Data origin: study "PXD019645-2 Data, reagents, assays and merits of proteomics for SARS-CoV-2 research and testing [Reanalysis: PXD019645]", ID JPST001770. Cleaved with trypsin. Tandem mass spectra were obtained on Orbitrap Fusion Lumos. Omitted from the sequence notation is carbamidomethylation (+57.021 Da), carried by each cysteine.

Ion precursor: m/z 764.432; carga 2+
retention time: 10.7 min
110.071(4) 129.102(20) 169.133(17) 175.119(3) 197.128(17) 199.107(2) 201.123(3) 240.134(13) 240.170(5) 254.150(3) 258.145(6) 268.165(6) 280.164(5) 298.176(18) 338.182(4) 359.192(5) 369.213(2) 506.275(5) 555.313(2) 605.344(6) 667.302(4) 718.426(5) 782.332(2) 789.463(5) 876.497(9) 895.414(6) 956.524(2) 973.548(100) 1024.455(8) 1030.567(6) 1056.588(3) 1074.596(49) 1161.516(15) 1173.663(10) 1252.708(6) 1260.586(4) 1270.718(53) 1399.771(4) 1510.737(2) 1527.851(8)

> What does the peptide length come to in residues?
Residue count: 14.

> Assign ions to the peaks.
169.133: internal PV-CO, 175.119: y1, 197.128: internal PV, 199.107: internal TP, 201.123: internal VT, 240.134: b2-H2O, 258.145: b2, 280.164: internal PVT-H2O, 298.176: internal PVT, 369.213: internal PSAL, 506.275: y4, 555.313: b5, 605.344: y5, 718.426: y6, 789.463: y7, 876.497: y8, 956.524: y9-NH3, 973.548: y9, 1056.588: y10-H2O, 1074.596: y10, 1173.663: y11, 1252.708: y12-H2O, 1270.718: y12, 1399.771: y13, 1527.851: prec

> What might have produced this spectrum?
KEPVTPSALVLMSR (firm, 99%)

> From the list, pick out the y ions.
y1, y4, y5, y6, y7, y8, y9, y10, y11, y12 and y13.

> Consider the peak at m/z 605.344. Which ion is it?
The ion y5 accounts for m/z 605.344: the last 5 residues (VLMSR), charge 1+.

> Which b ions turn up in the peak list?
b2 and b5.

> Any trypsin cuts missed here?
The number of missed sites is 1: after K1.